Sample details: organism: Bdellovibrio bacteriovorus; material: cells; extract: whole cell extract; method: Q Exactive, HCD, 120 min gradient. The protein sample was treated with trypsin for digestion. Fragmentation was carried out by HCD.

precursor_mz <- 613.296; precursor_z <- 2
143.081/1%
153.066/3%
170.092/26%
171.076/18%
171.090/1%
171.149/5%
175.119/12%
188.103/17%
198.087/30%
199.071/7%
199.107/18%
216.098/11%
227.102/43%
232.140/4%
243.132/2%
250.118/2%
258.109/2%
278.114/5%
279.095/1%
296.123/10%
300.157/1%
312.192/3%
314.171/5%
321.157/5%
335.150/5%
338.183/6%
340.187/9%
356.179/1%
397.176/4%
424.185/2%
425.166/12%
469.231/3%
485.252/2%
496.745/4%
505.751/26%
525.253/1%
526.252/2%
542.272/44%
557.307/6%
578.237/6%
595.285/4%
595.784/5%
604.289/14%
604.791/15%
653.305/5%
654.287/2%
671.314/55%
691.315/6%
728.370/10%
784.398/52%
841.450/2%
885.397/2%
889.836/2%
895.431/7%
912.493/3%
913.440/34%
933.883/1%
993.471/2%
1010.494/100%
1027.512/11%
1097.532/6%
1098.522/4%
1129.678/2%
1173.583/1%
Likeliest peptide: QSPEIEGFYR
Match confidence: 99%
Modifications: none; Explained intensity: 79%; Cleavages seen: 9 of 9; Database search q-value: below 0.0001
Annotated peaks: y8 at 1010.494, y5 at 671.314, y6 at 784.398, y4 at 542.272, internal PE at 227.102, y7 at 913.440, b2-H2O at 198.087, y8 2+ at 505.751, internal PE-CO at 199.107, a2 at 188.103, precursor-H2O 2+ M+1 at 604.791, precursor-H2O 2+ at 604.289, y1 at 175.119, b4-NH3 at 425.166, b2 at 216.098, b3-NH3 at 296.123, internal PEI at 340.187, y7-H2O at 895.431, b2-NH3 at 199.071, y9 at 1097.532, y2 at 338.183, y2-NH3 at 321.157, y5-H2O at 653.305, y8-H2O 2+ at 496.745, internal PEIE at 469.231, b4-H2O at 424.185, y3 at 485.252, internal EI at 243.132, y8-NH3 at 993.471, internal PEIEG at 526.252, y5-NH3 at 654.287, internal IEG at 300.157